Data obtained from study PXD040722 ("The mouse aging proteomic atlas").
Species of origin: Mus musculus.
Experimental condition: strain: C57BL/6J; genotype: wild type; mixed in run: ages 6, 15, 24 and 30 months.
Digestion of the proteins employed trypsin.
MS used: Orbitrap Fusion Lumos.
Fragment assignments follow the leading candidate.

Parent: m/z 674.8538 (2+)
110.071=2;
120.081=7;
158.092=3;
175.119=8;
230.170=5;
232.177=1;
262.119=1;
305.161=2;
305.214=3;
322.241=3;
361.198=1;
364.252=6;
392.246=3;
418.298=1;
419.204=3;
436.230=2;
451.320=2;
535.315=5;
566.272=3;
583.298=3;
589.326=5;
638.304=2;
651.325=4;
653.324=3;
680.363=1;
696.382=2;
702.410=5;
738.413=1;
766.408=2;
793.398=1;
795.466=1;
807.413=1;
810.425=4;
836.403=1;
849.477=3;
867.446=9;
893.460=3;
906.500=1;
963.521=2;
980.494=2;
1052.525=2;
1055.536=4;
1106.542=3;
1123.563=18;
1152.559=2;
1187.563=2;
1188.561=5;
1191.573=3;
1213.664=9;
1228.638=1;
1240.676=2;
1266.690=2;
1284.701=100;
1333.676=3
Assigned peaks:
- 175.119: y(1)
- 436.230: y(4)
- 583.298: y(5)
- 696.382: y(6)
- 810.425: y(7)
- 392.246: b(1)
- 653.324: b(3)
- 766.408: b(4)
- 158.092: y(1)-17
- 305.161: y(2)-17
- 361.198: y(3)-18
- 419.204: y(4)-17
- 566.272: y(5)-17
- 793.398: y(7)-17
- 893.460: y(8)-64
- 589.326: b(3)-64
- 702.410: b(4)-64
- 849.477: b(5)-64
- 906.500: b(6)-64
- 963.521: b(7)-64
- 364.252: a(1)
- 738.413: a(4)
- 120.081: imm. F
- 305.214: intact tag
Top candidate: [TMTpro]-SM[Oxidation]NIFGGFR (0.99)
Calculated mass: 1347.6930 Da; Error: +0.0 ppm; Matched intensity: 28%; Cleavages seen: 6 of 8; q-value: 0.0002; Protein: Mitochondrial adenyl nucleotide antiporter SLC25A24 (Slc25a24, Q8BMD8); Location: 229-237; Organism: Mus musculus; Observed mass: 1347.693 Da; Order taken from the database: G6-F8